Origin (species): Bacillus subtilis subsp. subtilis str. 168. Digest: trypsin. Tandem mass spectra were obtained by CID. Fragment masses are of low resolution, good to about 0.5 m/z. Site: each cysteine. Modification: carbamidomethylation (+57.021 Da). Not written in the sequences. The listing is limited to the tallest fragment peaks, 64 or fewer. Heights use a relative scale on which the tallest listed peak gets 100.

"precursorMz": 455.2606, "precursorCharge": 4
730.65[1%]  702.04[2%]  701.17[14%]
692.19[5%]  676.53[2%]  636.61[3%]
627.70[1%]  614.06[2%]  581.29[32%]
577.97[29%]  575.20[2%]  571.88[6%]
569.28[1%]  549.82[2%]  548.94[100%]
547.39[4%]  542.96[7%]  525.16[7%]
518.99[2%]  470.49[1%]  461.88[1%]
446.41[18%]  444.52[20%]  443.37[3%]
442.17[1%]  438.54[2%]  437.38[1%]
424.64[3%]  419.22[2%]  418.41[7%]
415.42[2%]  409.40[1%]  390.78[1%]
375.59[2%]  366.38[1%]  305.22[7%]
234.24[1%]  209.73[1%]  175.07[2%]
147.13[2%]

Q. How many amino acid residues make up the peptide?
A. Residue count: 17.

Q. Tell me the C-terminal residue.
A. Lysine, i.e. K.

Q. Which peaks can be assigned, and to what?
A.
175.07 b2
305.22 y3
418.41 y4
419.22 y4+i
444.52 y12^3
547.39 y5
548.94 y15^3
571.88 b11^2
577.97 y16^3
636.61 b12^2
676.53 y6
701.17 b13^2

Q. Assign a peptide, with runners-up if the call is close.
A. SSAIETKKVVVEEIASK
ID confidence: 0.99

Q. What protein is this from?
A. Large ribosomal subunit protein uL10 (rplJ, P42923), residues 2 to 18.

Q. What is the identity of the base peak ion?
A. The ion at m/z 548.94 is y15^3, corresponding to the last 15 residues (AIETKKVVVEEIASK), charge 3+.

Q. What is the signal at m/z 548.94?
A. You are looking at y15^3 at m/z 548.94, which corresponds to the last 15 residues (AIETKKVVVEEIASK), charge 3+.

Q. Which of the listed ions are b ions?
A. b2, b11, b12 and b13.